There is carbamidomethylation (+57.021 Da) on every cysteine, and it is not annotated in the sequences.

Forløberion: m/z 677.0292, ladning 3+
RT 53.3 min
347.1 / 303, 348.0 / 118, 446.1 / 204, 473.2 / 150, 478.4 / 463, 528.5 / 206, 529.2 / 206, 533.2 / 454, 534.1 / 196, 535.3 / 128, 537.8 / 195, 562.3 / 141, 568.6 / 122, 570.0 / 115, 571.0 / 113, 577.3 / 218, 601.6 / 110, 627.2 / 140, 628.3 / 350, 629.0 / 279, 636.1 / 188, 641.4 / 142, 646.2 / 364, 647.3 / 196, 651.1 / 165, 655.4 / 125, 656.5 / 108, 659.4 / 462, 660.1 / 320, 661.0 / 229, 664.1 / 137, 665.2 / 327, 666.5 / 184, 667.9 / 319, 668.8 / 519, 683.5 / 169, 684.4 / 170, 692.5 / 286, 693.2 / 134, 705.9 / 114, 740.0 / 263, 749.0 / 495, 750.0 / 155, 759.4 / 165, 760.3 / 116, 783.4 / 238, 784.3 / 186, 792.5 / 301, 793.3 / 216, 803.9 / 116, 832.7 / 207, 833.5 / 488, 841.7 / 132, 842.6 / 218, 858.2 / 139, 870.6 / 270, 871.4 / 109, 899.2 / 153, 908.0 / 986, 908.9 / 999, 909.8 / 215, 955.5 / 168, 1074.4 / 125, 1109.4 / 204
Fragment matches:
347.1,y3 +GDR
446.1,y4 +V
533.2,y5 +S
646.2,y6 +L
759.4,y7 +L
955.5,y9 +PV
478.4,y9 2+
908.0,y17 2+
1074.4,b10
537.8,b10 2+
636.1,b12 2+ +PV
692.5,b13 2+ +L
749.0,b14 2+ +L
792.5,b15 2+ +S
870.6,b17 2+ +VG
534.1,y5 M+1
647.3,y6 M+1
Candidate peptides:
1. TITGFQTHSTPVLLSVGDR - 99%
Modified residues: none; Formula: C89H145N25O29; Theoretical neutral mass: 2028.0640 Da; Error: +0.9 ppm; Backbone bonds with an ion: 8 of 18; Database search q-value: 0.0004; Measured neutral mass: 2028.066 Da; Order not fixed by the main ion series: T1-I2, T3-T10, P11-V12, D18-R19

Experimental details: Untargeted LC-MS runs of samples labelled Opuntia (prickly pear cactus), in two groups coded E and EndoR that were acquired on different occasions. The protein sample was treated with trypsin for digestion. These are CID spectra. Fragments were measured at unit resolution, so match them within 0.5 m/z.